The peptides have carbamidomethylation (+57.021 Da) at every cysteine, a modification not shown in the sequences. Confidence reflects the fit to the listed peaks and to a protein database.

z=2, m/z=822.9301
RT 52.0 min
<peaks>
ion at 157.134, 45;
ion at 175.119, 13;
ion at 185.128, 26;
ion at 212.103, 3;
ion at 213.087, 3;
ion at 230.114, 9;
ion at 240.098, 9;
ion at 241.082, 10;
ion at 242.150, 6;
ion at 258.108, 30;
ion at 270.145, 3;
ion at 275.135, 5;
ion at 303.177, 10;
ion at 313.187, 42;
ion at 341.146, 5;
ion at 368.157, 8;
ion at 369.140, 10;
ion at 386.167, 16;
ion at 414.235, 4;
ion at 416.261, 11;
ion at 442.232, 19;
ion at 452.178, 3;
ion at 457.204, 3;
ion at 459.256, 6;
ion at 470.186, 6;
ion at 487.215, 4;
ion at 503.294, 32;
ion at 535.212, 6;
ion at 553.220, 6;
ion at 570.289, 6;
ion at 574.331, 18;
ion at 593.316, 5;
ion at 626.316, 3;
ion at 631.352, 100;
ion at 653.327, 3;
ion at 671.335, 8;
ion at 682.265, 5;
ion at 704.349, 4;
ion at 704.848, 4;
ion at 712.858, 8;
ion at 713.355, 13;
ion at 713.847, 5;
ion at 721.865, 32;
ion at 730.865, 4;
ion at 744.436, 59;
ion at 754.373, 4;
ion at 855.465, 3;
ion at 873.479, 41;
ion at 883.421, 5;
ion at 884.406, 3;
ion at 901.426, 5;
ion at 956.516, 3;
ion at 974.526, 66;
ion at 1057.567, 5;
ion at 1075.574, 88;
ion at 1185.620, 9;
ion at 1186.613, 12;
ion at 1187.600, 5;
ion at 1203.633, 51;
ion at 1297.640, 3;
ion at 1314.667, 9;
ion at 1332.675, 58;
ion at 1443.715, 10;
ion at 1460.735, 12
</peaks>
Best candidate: AIQEQTTELGASIQR
Certainty: about even
Also possible: AIQEQTTELGASLQR, about even
Leucine and isoleucine cannot be told apart here.
Peak labels, assuming the first:
<peaks>
ion at 157.134, 45 <a2>;
ion at 175.119, 13 <y1>;
ion at 185.128, 26 <b2>;
ion at 212.103, 3 <internal QT-H2O>;
ion at 213.087, 3 <none>;
ion at 230.114, 9 <internal QT>;
ion at 240.098, 9 <internal QE-H2O>;
ion at 241.082, 10 <none>;
ion at 242.150, 6 <internal IQ>;
ion at 258.108, 30 <internal QE>;
ion at 270.145, 3 <none>;
ion at 275.135, 5 <none>;
ion at 303.177, 10 <y2>;
ion at 313.187, 42 <b3>;
ion at 341.146, 5 <none>;
ion at 368.157, 8 <internal QEQ-H2O>;
ion at 369.140, 10 <none>;
ion at 386.167, 16 <internal QEQ>;
ion at 414.235, 4 <a4>;
ion at 416.261, 11 <y3>;
ion at 442.232, 19 <b4>;
ion at 452.178, 3 <none>;
ion at 457.204, 3 <none>;
ion at 459.256, 6 <none>;
ion at 470.186, 6 <none>;
ion at 487.215, 4 <internal QEQT>;
ion at 503.294, 32 <y4>;
ion at 535.212, 6 <none>;
ion at 553.220, 6 <none>;
ion at 570.289, 6 <b5>;
ion at 574.331, 18 <y5>;
ion at 593.316, 5 <y11-H2O++>;
ion at 626.316, 3 <none>;
ion at 631.352, 100 <y6>;
ion at 653.327, 3 <b6-H2O>;
ion at 671.335, 8 <b6>;
ion at 682.265, 5 <none>;
ion at 704.349, 4 <none>;
ion at 704.848, 4 <none>;
ion at 712.858, 8 <none>;
ion at 713.355, 13 <none>;
ion at 713.847, 5 <none>;
ion at 721.865, 32 <y13-H2O++>;
ion at 730.865, 4 <y13++>;
ion at 744.436, 59 <y7>;
ion at 754.373, 4 <b7-H2O>;
ion at 855.465, 3 <y8-H2O>;
ion at 873.479, 41 <y8>;
ion at 883.421, 5 <b8-H2O>;
ion at 884.406, 3 <b8-NH3>;
ion at 901.426, 5 <b8>;
ion at 956.516, 3 <y9-H2O>;
ion at 974.526, 66 <y9>;
ion at 1057.567, 5 <y10-H2O>;
ion at 1075.574, 88 <y10>;
ion at 1185.620, 9 <y11-H2O>;
ion at 1186.613, 12 <y11-NH3>;
ion at 1187.600, 5 <none>;
ion at 1203.633, 51 <y11>;
ion at 1297.640, 3 <none>;
ion at 1314.667, 9 <y12-H2O>;
ion at 1332.675, 58 <y12>;
ion at 1443.715, 10 <y13-NH3>;
ion at 1460.735, 12 <y13>
</peaks>

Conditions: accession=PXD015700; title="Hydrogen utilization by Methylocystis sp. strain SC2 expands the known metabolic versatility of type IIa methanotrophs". Taxonomy: Methylocystis hydrogenophila. Digestion enzyme: trypsin. The instrument used was Q Exactive.